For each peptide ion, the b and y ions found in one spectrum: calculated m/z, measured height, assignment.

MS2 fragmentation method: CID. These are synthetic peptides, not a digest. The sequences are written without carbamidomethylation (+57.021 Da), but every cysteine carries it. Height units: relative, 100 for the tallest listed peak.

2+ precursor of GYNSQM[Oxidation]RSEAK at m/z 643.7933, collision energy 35
(218.150) 23 "y2"
(221.092) 2 "b2"
(335.135) 1 "b3"
(347.193) 2 "y3"
(369.184) 1 "y6^2+"
(422.167) 3 "b4"
(427.185) 1 "b7^2+"
(433.213) 1 "y7^2+"
(434.225) 5 "y4"
(476.729) 3 "y8^2+"
(533.751) 18 "y9^2+"
(535.222) 4 "b9^2+"
(550.226) 3 "b5"
(570.741) 6 "b10^2+"
(590.326) 100 "y5"
(697.261) 2 "b6"
(737.361) 5 "y6"
(853.362) 4 "b7"
(865.420) 4 "y7"
(940.394) 4 "b8"
(952.452) 7 "y8"
(1066.495) 4 "y9"
(1069.437) 59 "b9"
(1140.474) 28 "b10"

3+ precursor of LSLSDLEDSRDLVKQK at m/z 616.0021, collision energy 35
(201.123) 4 "b2"
(202.137) 1 "y3^2+"
(275.171) 1 "y2"
(308.213) 1 "y5^2+"
(314.207) 1 "b3"
(401.239) 1 "b4"
(403.266) 1 "y3"
(443.777) 1 "y7^2+"
(487.293) 7 "y8^2+"
(502.335) 2 "y4"
(516.266) 2 "b5"
(544.807) 3 "y9^2+"
(558.780) 1 "b10^2+"
(609.328) 2 "y10^2+"
(616.294) 1 "b11^2+"
(629.350) 1 "b6"
(665.870) 13 "y11^2+"
(672.836) 1 "b12^2+"
(723.383) 17 "y12^2+"
(730.446) 1 "y6"
(758.393) 4 "b7"
(766.899) 61 "y13^2+"
(786.417) 1 "b14^2+"
(823.441) 100 "y14^2+"
(850.447) 3 "b15^2+"
(873.420) 7 "b8"
(886.547) 1 "y7"
(960.452) 1 "b9"
(973.579) 1 "y8"
(1088.606) 1 "y9"
(1116.553) 1 "b10"
(1217.648) 1 "y10"
(1231.580) 1 "b11"
(1330.733) 1 "y11"
(1344.664) 1 "b12"
(1443.733) 1 "b13"
(1445.759) 1 "y12"
(1571.828) 1 "b14"

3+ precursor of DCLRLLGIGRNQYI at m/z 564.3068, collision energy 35
(273.129) 1 "b4^2+"
(276.065) 1 "b2"
(295.165) 5 "y2"
(329.671) 1 "b5^2+"
(347.188) 1 "y5^2+"
(375.698) 1 "y6^2+"
(386.213) 7 "b6^2+"
(389.149) 1 "b3"
(414.723) 4 "b7^2+"
(432.240) 3 "y7^2+"
(460.751) 5 "y8^2+"
(471.266) 17 "b8^2+"
(499.776) 3 "b9^2+"
(517.293) 1 "y9^2+"
(537.267) 1 "y4"
(545.250) 1 "b4"
(573.835) 1 "y10^2+"
(577.827) 2 "b10^2+"
(634.848) 3 "b11^2+"
(651.886) 4 "y11^2+"
(658.334) 2 "b5"
(693.368) 1 "y5"
(698.878) 41 "b12^2+"
(708.428) 9 "y12^2+"
(750.389) 13 "y6"
(771.418) 8 "b6"
(780.409) 100 "b13^2+"
(788.443) 1 "y13^2+"
(828.440) 5 "b7"
(863.473) 1 "y7"
(920.495) 5 "y8"
(941.524) 1 "b8"
(998.545) 1 "b9"
(1033.579) 1 "y9"
(1146.663) 1 "y10"

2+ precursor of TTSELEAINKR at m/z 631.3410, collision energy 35
(203.103) 3 "b2"
(290.135) 1 "b3"
(301.193) 1 "y5^2+"
(303.214) 5 "y2"
(365.714) 3 "y6^2+"
(417.257) 24 "y3"
(419.177) 6 "b4"
(422.256) 8 "y7^2+"
(486.777) 8 "y8^2+"
(530.293) 100 "y9^2+"
(530.341) 100 "y4"
(532.261) 5 "b5"
(544.285) 2 "b10^2+"
(580.817) 19 "y10^2+"
(601.378) 63 "y5"
(661.304) 4 "b6"
(730.421) 55 "y6"
(732.341) 6 "b7"
(843.505) 33 "y7"
(845.425) 5 "b8"
(959.468) 1 "b9"
(972.547) 8 "y8"
(1059.579) 21 "y9"
(1087.563) 2 "b10"
(1160.627) 1 "y10"

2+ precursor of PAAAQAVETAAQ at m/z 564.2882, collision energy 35
(169.097) 1 "b2"
(218.114) 18 "y2"
(240.134) 3 "b3"
(289.151) 4 "y3"
(311.171) 3 "b4"
(390.198) 26 "y4"
(439.230) 10 "b5"
(510.267) 20 "b6"
(519.241) 89 "y5"
(609.336) 100 "b7"
(618.309) 15 "y6"
(689.346) 8 "y7"
(738.378) 33 "b8"
(817.405) 3 "y8"
(839.426) 10 "b9"
(888.442) 2 "y9"
(910.463) 41 "b10"
(959.479) 1 "y10"
(981.500) 77 "b11"
(1030.516) 1 "y11"

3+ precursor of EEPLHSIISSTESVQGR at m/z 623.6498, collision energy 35
(175.119) 1 "y1"
(230.137) 1 "y4^2+"
(232.140) 14 "y2"
(259.092) 5 "b2"
(273.653) 2 "y5^2+"
(338.175) 2 "y6^2+"
(347.164) 2 "b6^2+"
(356.145) 1 "b3"
(360.199) 40 "y3"
(388.698) 4 "y7^2+"
(403.706) 2 "b7^2+"
(432.215) 5 "y8^2+"
(459.267) 35 "y4"
(460.248) 25 "b8^2+"
(469.229) 3 "b4"
(475.731) 10 "y9^2+"
(503.764) 9 "b9^2+"
(532.273) 24 "y10^2+"
(546.299) 70 "y5"
(547.280) 46 "b10^2+"
(588.815) 29 "y11^2+"
(597.804) 17 "b11^2+"
(606.288) 100 "b5"
(662.325) 34 "b12^2+"
(675.342) 50 "y6"
(693.320) 4 "b6"
(705.841) 27 "b13^2+"
(755.375) 21 "b14^2+"
(757.402) 5 "y14^2+"
(776.390) 18 "y7"
(805.928) 25 "y15^2+"
(806.404) 31 "b7"
(819.404) 34 "b15^2+"
(847.915) 5 "b16^2+"
(863.422) 13 "y8"
(870.450) 5 "y16^2+"
(919.488) 14 "b8"
(950.454) 15 "y9"
(1006.520) 5 "b9"
(1063.538) 4 "y10"
(1093.552) 4 "b10"
(1176.622) 1 "y11"
(1194.600) 1 "b11"
(1263.654) 1 "y12"
(1323.643) 1 "b12"
(1509.743) 1 "b14"

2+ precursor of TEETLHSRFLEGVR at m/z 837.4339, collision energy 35
(331.209) 37 "y3"
(360.140) 10 "b3"
(460.251) 3 "y4"
(461.188) 3 "b4"
(477.736) 1 "b8^2+"
(482.272) 1 "y8^2+"
(550.802) 12 "y9^2+"
(551.270) 8 "b9^2+"
(573.336) 12 "y5"
(574.272) 5 "b5"
(607.344) 12 "y10^2+"
(657.867) 56 "y11^2+"
(672.333) 28 "b11^2+"
(700.844) 16 "b12^2+"
(711.331) 24 "b6"
(720.404) 25 "y6"
(722.389) 100 "y12^2+"
(750.378) 28 "b13^2+"
(786.910) 32 "y13^2+"
(798.363) 27 "b7"
(876.505) 3 "y7"
(954.464) 9 "b8"
(963.537) 8 "y8"
(1100.596) 1 "y9"
(1101.532) 6 "b9"
(1213.680) 2 "y10"
(1214.616) 6 "b10"
(1314.728) 7 "y11"
(1343.659) 44 "b11"
(1400.680) 2 "b12"
(1443.770) 1 "y12"
(1499.749) 26 "b13"

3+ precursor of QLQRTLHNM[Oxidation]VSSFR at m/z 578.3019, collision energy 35
(175.119) 7 "y1"
(242.150) 5 "b2"
(298.164) 1 "y5^2+"
(314.182) 3 "b5^2+"
(322.187) 4 "y2"
(370.208) 3 "b3"
(370.724) 3 "b6^2+"
(371.681) 4 "y6^2+"
(409.219) 13 "y3"
(428.703) 23 "y7^2+"
(439.254) 51 "b7^2+"
(496.251) 100 "y4"
(496.275) 100 "b8^2+"
(497.232) 92 "y8^2+"
(526.310) 7 "b4"
(569.793) 60 "b9^2+"
(595.320) 48 "y5"
(604.298) 9 "y10^2+"
(619.327) 20 "b10^2+"
(627.357) 4 "b5"
(662.843) 4 "b11^2+"
(682.349) 16 "y11^2+"
(706.359) 8 "b12^2+"
(740.441) 39 "b6"
(742.355) 35 "y6"
(746.378) 85 "y12^2+"
(779.893) 10 "b13^2+"
(802.920) 17 "y13^2+"
(856.398) 45 "y7"
(877.500) 22 "b7"
(991.543) 3 "b8"
(993.457) 10 "y8"
(1106.541) 1 "y9"